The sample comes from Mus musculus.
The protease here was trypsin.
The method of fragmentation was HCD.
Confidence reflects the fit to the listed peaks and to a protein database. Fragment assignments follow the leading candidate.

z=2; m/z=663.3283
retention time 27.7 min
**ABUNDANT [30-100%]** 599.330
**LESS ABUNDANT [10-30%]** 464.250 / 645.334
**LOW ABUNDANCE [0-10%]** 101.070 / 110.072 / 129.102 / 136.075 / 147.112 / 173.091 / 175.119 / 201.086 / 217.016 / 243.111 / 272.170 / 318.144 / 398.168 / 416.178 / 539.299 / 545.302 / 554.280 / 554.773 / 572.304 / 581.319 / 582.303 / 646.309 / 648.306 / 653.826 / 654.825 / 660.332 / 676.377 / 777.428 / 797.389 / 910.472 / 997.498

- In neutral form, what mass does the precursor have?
  1324.642 Da, calculated as (m/z − 1.00728) × 2.

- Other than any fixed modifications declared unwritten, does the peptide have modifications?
  None.

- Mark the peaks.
  797.389: y6, 110.072: H immonium, 175.119: y1, 554.773: y9-NH3^2, 997.498: y8, 660.332: y5, 201.086: b2, 545.302: y4, 554.280: y9-H2O^2, 910.472: y7, 173.091: a2, 101.070: Q immonium, 398.168: b4-H2O, 648.306: b6-H2O, 416.178: b4

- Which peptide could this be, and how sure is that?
  AEQSLHDLQER
Confidence in the match: 0.99

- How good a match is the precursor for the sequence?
  theoretical_mz=663.3258; error=+3.7 ppm.

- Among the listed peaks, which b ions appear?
  b2 and b4.

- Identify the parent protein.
  Stromal interaction molecule 1 (Stim1, P70302), residues 254 to 264.